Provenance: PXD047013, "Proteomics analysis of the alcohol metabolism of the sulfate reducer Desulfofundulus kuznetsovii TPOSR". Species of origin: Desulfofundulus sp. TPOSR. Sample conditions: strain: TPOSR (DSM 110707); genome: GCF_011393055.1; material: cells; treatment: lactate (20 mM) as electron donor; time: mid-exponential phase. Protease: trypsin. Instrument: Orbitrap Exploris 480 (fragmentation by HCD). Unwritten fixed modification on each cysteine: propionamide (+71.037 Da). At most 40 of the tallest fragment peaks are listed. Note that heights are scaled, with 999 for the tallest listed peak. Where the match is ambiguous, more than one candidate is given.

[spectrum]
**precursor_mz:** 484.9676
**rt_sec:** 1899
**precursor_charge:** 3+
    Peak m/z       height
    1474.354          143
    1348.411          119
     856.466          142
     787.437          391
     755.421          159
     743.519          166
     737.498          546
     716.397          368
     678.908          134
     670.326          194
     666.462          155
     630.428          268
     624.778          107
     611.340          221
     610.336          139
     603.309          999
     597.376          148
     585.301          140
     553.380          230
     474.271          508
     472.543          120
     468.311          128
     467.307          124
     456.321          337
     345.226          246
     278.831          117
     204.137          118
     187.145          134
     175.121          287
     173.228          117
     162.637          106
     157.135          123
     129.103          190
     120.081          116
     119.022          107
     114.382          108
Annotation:
mz,ion
603.309,y5
737.498,b7
474.271,y4
787.437,y7
716.397,y6
456.321,b4
175.121,y1
345.226,y3
553.380,b5
666.462,b6
585.301,y5-H2O
Possible sequences:
#1 KLITPIAIEEGLR [very high, 99%]
Modified residues: none | Molecular formula: C66H117N17O19 | Precursor error: +6.7 ppm | Matched intensity: 54% | Backbone bonds with an ion: 8 of 12 | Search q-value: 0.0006 | Cleavage: one end was not made by the enzyme | Stretches of unproven order: K1-T4, G11-L12